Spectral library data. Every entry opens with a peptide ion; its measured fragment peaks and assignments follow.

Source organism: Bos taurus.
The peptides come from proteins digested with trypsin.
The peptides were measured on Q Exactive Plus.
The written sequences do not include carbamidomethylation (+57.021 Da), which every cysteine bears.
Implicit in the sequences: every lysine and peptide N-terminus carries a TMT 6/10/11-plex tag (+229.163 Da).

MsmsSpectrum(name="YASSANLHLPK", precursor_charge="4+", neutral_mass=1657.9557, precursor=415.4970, Mz=[102.055,110.071,111.055,112.087,113.071,120.081,136.076,138.066,141.102,147.076,159.076,166.060,173.149,175.118,175.155,176.159,178.133,182.092,183.124,183.149,186.087,186.152,187.070,188.159,200.139,206.128,213.159,223.155,229.166,230.170,233.139,234.122,237.168,241.154,248.180,251.150,253.151,255.110,273.118,284.069,301.660,313.242,315.259,316.203,323.180,326.964,330.268,343.254,344.976,345.196,347.183,348.166,359.239,362.237,364.234,365.192,365.237,376.162,376.275,386.259,391.205,392.233,393.233,408.234,436.226,436.275,451.803,458.280,464.270,472.323,473.328,475.799,477.321,478.245,489.360,493.272,495.264,499.343,511.319,523.253,523.317,533.291,544.367,551.301,568.404,572.319,586.415,590.418,602.313,610.335,618.399,620.322,638.335,655.429,673.481,674.479,723.469,787.391,805.400,900.468], int=[0.03,0.75,0.03,0.04,0.02,0.02,0.05,0.02,0.02,0.02,0.04,0.01,0.03,0.02,0.02,0.03,0.03,0.02,0.02,0.02,0.05,0.02,0.02,0.04,0.03,0.01,0.06,0.13,0.03,0.61,0.03,0.04,0.09,0.04,0.12,0.17,0.03,0.02,0.02,0.01,0.02,0.02,0.02,0.02,0.06,0.02,0.02,0.07,0.39,0.02,0.06,0.03,0.02,0.04,0.03,0.10,0.18,0.02,0.34,0.03,0.02,0.03,0.45,0.03,0.03,0.06,0.02,0.03,0.30,0.04,1.00,0.01,0.05,0.02,0.03,0.02,0.03,0.04,0.02,0.02,0.02,0.11,0.02,0.09,0.02,0.02,0.12,0.02,0.02,0.01,0.02,0.08,0.05,0.02,0.02,0.03,0.04,0.07,0.02,0.03], ann=["","Imm-H","","","","","Imm-Y","","","","int AS","","","","","","","","","","int AN","","","","","","","int LH-CO","","cleaved tag","","","y2++","","","int LH","","int SAN-H2O","int SAN","","","","","","","","","","","","","","","y4++","int LHL","int NLH","a1","","y1","","","","b1","","int ANLH","a2","","","b2","","y2","y6++","","","","","","","y7++","","","b3-H2O","","b3","y3-H2O","","y3","","","a4","","b4-H2O","b4","","","","y4","","b6-H2O",""])
Posterior probability: 0.99

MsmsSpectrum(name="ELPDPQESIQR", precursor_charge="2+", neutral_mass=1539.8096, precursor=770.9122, Mz=[101.071,101.101,110.071,112.087,115.086,116.071,120.081,123.583,133.043,136.076,154.061,157.108,158.092,173.128,173.149,175.119,175.156,176.159,186.153,188.160,201.124,213.086,226.118,229.167,230.170,248.180,268.140,269.123,286.150,301.207,303.177,312.156,331.217,338.136,355.160,358.211,359.212,362.205,376.273,390.201,393.234,396.727,399.235,416.261,424.182,429.228,442.192,444.300,447.313,455.249,466.231,472.296,490.269,503.291,506.320,507.223,518.259,527.287,530.347,537.264,544.745,555.283,567.240,569.352,586.378,612.393,631.337,637.237,654.268,666.364,667.400,683.370,684.375,760.385,761.906,762.398,762.885,778.393,782.420,797.404,839.435,840.417,857.445,875.412,909.489,972.476,1038.525,1069.526,1077.078,1107.542,1125.567,1182.614,1366.659,1382.696,1383.702,1387.686], int=[0.02,0.01,0.03,0.03,0.05,0.03,0.02,0.01,0.01,0.03,0.02,0.01,0.02,0.02,0.03,0.19,0.03,0.03,0.02,0.05,0.01,0.03,0.10,0.03,0.42,0.04,0.02,0.02,0.08,0.01,0.03,0.01,0.16,0.01,0.08,0.03,0.50,0.02,0.06,0.03,0.01,0.01,0.01,0.03,0.04,0.02,0.04,0.09,0.01,0.01,0.01,0.26,0.01,0.10,0.02,0.01,0.04,0.02,0.02,0.03,0.03,0.01,0.02,0.02,0.02,0.03,0.02,0.01,0.02,0.01,0.07,0.04,0.63,0.03,0.03,0.03,0.01,0.01,0.03,0.02,0.03,0.05,1.00,0.06,0.02,0.01,0.02,0.12,0.01,0.02,0.01,0.06,0.01,0.03,0.10,0.02], ann=["Imm-Q","","","Imm-R-NH3","","","","","","","","y1-H2O","y1-NH3","int SI-CO","","y1","","","","","int SI","int PD","int PQ","","cleaved tag","","","","y2-NH3","","y2","","a1","","int PQE","","b1","","","","","","y3-NH3","y3","","y7++","int PQES","a2","","","","b2","","y4","","","","","","","","","int PDPQE","b3","","","","","int PDPQES","b4-H2O","","","b4","y6","parent-H2O++","parent-NH3++","","","","","y7-H2O","y7-NH3","y7","","b6","y8","b7","y9","","b8-H2O","b8","y10","","","",""])
Posterior probability: 0.99

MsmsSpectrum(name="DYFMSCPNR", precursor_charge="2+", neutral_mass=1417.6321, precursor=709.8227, Mz=[101.100,104.053,105.066,110.071,112.087,113.071,115.087,116.071,120.081,133.043,136.075,157.072,158.092,159.091,159.133,167.081,173.150,175.118,176.159,184.108,185.127,186.153,188.159,195.076,212.103,213.086,229.129,229.167,230.114,230.170,238.081,248.070,248.180,255.108,258.090,266.692,272.134,273.211,283.144,301.207,309.156,311.139,326.182,344.196,345.196,352.160,355.105,365.238,369.187,376.275,386.213,393.232,426.165,448.277,460.217,473.326,480.265,506.318,508.259,529.218,546.240,563.305,596.398,617.422,627.334,633.276,654.326,655.328,659.901,664.325,678.400,700.813,701.309,758.370,764.314,786.368,845.407,855.387,873.398,874.418,911.386,924.437,940.053,942.420,985.080,985.555,1005.432,1015.415,1033.429,1074.446,1189.475,1243.477,1244.501,1247.504,1260.506,1261.508,1262.494,1263.517,1264.515,1375.090], int=[0.04,0.13,0.06,0.22,0.21,0.04,0.06,0.04,0.19,0.26,0.20,0.04,0.17,0.03,0.05,0.06,0.06,0.61,0.09,0.05,0.03,0.08,0.16,0.05,0.26,0.03,0.11,0.04,0.05,1.00,0.04,0.05,0.58,0.06,0.03,0.04,0.19,0.21,0.04,0.10,0.07,0.09,0.06,0.03,0.57,0.17,0.04,0.04,0.47,0.15,0.17,0.05,0.03,0.04,0.03,0.06,0.16,0.04,0.31,0.09,0.05,0.06,0.10,0.05,0.08,0.12,0.04,0.56,0.04,0.04,0.04,0.05,0.15,0.06,0.11,0.28,0.04,0.10,0.22,0.03,0.14,0.03,0.04,0.03,0.05,0.04,0.20,0.04,0.19,0.49,0.11,0.05,0.06,0.03,0.24,0.41,0.23,0.21,0.24,0.03], ann=["","Imm-M","","","Imm-R-NH3","","","","Imm-F","Imm-C(cam)","Imm-Y","","y1-NH3","","","","","y1","","int PN-CO","","","","","int PN","","","","","cleaved tag","","int SC","","","int CP","","y2-NH3","","int YF-CO","","","int YF","","","b1","","","","y3-NH3","","y3","","","","","","a2","","b2","y4-NH3","y4","","","","a3","y5","","b3","","","","parent-H2O++","parent-NH3++","a4","y6","b4","a5","b5-H2O","b5","","y7","","","","","","a6","b6-H2O","b6","y8","","","","","","","","","",""])
Posterior probability: 0.99

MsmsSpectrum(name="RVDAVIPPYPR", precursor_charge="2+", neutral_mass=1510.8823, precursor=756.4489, Mz=[110.072,112.087,115.086,116.071,136.076,140.082,158.093,173.149,175.119,175.156,176.159,188.160,195.113,212.140,213.087,213.121,230.150,230.170,233.127,247.197,248.180,251.172,254.160,255.145,261.123,272.171,273.212,300.688,301.207,317.202,330.183,341.249,344.249,352.198,358.175,369.246,371.742,372.282,375.208,376.274,385.741,386.270,400.273,418.211,428.287,442.280,457.293,460.226,468.815,472.257,473.329,485.340,490.807,502.368,515.259,528.371,532.287,539.332,556.364,563.816,569.309,583.338,600.366,612.313,615.404,620.864,625.384,629.337,643.396,654.375,671.404,677.884,678.890,702.928,725.458,726.427,728.483,735.437,738.466,742.456,747.420,747.933,753.446,770.468,841.505,855.563,866.526,872.510,883.554,912.530,1010.520,1027.544,1126.618,1212.733,1240.711,1336.716,1337.737,1339.741,1354.752,1355.758], int=[0.17,0.15,0.15,0.07,0.34,0.13,0.10,0.07,0.31,0.04,0.08,0.09,0.07,0.19,0.05,0.04,0.05,0.81,0.06,0.09,0.33,0.05,0.05,0.52,0.05,0.31,0.11,0.12,0.37,0.08,0.07,0.04,0.34,0.08,0.27,0.09,0.11,0.09,0.04,0.17,0.11,0.31,0.16,0.08,0.06,0.27,0.26,0.04,0.07,0.10,0.29,0.08,0.40,0.05,0.05,0.26,0.06,0.07,0.43,0.05,0.18,0.28,0.60,0.32,0.12,0.07,0.36,0.48,0.87,0.19,0.11,0.04,0.06,0.05,0.06,0.08,0.12,0.14,0.12,0.10,0.14,1.00,0.29,0.29,0.05,0.29,0.27,0.05,0.42,0.59,0.04,0.14,0.20,0.27,0.13,0.10,0.11,0.08,0.06,0.11], ann=["","Imm-R-NH3","","","Imm-Y","","y1-NH3","","y1","","","","int PP","","","","","cleaved tag","int PY-CO","","","","y2-H2O","y2-NH3","int PY","y2","","","","","","","","","int PPY","","","","","","b5++","b1","","y3-NH3","","b6++","","","","","","b2","b7++","","y4-NH3","","y4","b8++","","y10++","","b3-NH3","b3","y5-NH3","","b9++","","y5","","b4-NH3","b4","","","","","","","","","","","parent-NH3++","b5-NH3","b5","","a6","b6-NH3","","b6","y8","y9-NH3","y9","y10","a9","b9","","","","",""])
Posterior probability: 0.99